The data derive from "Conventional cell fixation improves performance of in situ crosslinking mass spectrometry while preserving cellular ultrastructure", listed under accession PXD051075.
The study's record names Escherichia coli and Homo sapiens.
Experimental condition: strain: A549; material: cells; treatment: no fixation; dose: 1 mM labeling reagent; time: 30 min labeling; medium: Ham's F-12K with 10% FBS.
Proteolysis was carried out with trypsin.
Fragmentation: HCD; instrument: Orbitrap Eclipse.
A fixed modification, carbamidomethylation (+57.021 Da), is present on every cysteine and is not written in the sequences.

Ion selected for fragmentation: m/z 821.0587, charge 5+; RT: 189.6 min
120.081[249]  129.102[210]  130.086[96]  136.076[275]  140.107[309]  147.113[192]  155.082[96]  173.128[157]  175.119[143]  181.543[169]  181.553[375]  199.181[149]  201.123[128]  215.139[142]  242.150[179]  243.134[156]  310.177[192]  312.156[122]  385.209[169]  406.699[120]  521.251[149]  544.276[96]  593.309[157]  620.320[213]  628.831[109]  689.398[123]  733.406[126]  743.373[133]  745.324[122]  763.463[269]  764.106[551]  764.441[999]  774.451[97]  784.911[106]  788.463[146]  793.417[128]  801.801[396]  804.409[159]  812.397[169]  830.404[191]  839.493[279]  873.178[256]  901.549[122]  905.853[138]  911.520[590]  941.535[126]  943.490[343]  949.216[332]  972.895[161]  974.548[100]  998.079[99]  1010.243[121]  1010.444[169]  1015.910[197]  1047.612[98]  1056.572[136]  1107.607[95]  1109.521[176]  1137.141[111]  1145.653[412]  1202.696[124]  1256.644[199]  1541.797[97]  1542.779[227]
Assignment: KEGNASGVSLLEALDTILPPTRPTDK[+56.0262]PLRLPLQDVYK, 35%; alternatively none of these, 65%
Precursor neutral mass: 4100.257 Da
Fragment ions:
147.113  y1
310.177  y2
763.463  y12++
998.079  y16++
1145.653  y19++
764.106  y19+++
801.801  y20+++
839.493  y21+++
873.178  y22+++
911.520  y23+++
949.216  y24+++
972.895  y25+++
1015.910  y26+++
743.373  b8
830.404  b9
943.490  b10
1056.572  b11
593.309  b12++
1256.644  b13
628.831  b13++
793.417  b16++
129.102  y1-H2O
130.086  y1-NH3
1137.141  y19-NH3++
812.397  b9-H2O
406.699  b9-H2O++
620.320  b13-NH3++
173.128  internal-SL-CO
201.123  internal-SL
215.139  internal-TI
242.150  internal-LQ
243.134  internal-LE
136.076  Y immonium
764.441  y19+++ M+1